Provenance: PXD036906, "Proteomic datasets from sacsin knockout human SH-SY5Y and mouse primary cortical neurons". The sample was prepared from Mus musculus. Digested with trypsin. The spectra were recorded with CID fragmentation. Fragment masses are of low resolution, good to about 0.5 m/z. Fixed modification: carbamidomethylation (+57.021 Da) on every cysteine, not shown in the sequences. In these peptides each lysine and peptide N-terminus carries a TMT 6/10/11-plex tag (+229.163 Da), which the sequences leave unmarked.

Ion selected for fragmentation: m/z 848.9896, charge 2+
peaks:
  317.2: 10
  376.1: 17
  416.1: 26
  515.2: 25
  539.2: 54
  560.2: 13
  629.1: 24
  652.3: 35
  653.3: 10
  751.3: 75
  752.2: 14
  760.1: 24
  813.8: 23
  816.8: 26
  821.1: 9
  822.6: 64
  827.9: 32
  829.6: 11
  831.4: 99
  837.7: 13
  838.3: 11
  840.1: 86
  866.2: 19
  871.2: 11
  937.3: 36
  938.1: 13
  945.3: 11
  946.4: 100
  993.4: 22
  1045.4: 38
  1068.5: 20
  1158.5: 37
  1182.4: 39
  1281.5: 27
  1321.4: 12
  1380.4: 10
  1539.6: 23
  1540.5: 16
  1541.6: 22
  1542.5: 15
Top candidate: SVVNMADVIYK
Chance of being right: 99%
Molecular formula: C71[13C]8H131N15[15N]2O21S; Calculated mass: 1695.9635 Da; Error: +0.7 ppm; Share of listed intensity explained: 65%; Organism: Mus musculus; Neutral mass: 1695.965 Da
Fragment matches: 317.2 (b_1+) | 376.1 (y_1+) | 416.1 (b_2+) | 515.2 (b_3+) | 539.2 (y_2+) | 652.3 (y_3+) | 653.3 (y_3+ isotope) | 751.3 (y_4+) | 752.2 (y_4+ isotope) | 831.4 (b_6+) | 840.1 (p-H2O++) | 937.3 (y_6+) | 946.4 (b_7+) | 1045.4 (b_8+) | 1068.5 (y_7+) | 1158.5 (b_9+) | 1182.4 (y_8+) | 1281.5 (y_9+) | 1321.4 (b_10+)